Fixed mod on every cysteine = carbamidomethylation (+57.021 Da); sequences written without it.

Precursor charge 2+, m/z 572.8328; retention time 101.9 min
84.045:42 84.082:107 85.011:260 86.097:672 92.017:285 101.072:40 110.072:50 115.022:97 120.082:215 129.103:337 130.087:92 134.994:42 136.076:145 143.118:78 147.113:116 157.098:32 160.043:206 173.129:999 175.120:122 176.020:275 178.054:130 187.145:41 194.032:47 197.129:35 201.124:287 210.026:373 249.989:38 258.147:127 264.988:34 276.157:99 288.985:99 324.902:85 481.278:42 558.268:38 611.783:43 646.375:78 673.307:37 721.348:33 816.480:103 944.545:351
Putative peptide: TVGAGIVASIKE (90%)
Formula: C50H89N13O17
Theoretical neutral mass: 1143.6499 Da
Precursor mass error: +1.0 ppm
Intensity explained: 52%
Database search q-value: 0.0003
Precursor neutral mass: 1143.651 Da
Order taken from the database: T1-V2, G5-I6, V7-I10, K11-E12
Ion assignments: 276.157 (y2), 646.375 (y6), 816.480 (y8), 944.545 (y10), 201.124 (b2), 258.147 (b3), 481.278 (b6-H2O), 173.129 (a2), 129.103 (VG-CO internal), 157.098 (VG internal), 84.045 (imm(E-H2O)), 84.082 (imm(K-NH3)), 86.097 (imm(L/I))

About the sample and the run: Digest: trypsin. The peptides were measured on Q Exactive.